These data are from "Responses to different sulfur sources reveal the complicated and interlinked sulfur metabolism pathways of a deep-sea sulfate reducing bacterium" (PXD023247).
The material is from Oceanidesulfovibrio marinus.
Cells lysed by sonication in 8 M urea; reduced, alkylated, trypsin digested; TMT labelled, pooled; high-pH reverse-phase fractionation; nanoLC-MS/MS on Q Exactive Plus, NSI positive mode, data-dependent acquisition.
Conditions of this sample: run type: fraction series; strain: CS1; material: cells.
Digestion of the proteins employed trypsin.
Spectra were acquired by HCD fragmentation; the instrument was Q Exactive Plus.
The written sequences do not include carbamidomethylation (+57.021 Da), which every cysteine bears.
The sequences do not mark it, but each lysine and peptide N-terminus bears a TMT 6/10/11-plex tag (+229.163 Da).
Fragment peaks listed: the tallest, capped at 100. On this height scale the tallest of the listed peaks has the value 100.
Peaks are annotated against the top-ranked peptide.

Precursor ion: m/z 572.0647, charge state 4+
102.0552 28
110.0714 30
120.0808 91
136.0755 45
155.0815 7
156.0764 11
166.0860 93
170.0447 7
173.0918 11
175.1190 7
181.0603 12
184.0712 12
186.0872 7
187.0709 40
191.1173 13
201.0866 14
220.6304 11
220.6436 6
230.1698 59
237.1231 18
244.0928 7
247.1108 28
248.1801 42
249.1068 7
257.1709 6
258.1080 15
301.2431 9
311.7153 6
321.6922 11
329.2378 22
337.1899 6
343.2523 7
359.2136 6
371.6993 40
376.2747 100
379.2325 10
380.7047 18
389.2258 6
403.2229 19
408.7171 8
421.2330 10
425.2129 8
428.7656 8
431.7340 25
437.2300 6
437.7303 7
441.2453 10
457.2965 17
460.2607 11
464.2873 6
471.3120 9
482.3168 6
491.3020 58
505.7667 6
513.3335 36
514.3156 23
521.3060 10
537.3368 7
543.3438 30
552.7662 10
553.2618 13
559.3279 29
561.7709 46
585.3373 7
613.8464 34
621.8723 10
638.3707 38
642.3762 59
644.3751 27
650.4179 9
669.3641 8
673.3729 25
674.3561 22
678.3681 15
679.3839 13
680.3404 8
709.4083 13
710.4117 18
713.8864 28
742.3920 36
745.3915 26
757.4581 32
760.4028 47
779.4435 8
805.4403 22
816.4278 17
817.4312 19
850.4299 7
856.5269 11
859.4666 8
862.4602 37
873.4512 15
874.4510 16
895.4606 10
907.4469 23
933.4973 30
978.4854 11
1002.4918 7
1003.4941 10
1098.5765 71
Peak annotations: 376.27 y1 +K, 513.33 y2 +H, 257.17 y2^2, 644.38 y3 +M, 757.46 y4 +L, 379.23 y4^2, 856.53 y5 +V, 428.77 y5^2, 464.29 y6^2 +A, 521.31 y7^2 +N, 585.34 y9^2 +GA, 613.85 y10^2 +G, 678.37 y11^2 +E, 713.89 y12^2 +A, 359.21 b1 +E, 460.26 b2 +T, 559.33 b3 +V, 673.37 b4 +N, 760.40 b5 +S, 859.47 b6 +V, 669.36 y11-H2O^2, 742.39 b5-H2O, 186.09 GGA internal, 244.09 EGG internal, 258.11 AEG internal, 102.06 imm. E, 110.07 imm. H, 230.17 whole tag
Possible peptides:
#1 ETVNSVAEGGANAVLMHK 0.99
Mods: only the fixed ones; Elemental formula: C92[13C]8H167N25[15N]2O31S; Calculated monoisotopic mass: 2284.2251 Da; Bonds covered: 16 of 17; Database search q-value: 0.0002; From protein: 2-amino-3,7-dideoxy-D-threo-hept-6-ulosonate synthase (DQK91_05050, A0A6P1ZKA1); Location: 42-59; Taxon: Oceanidesulfovibrio marinus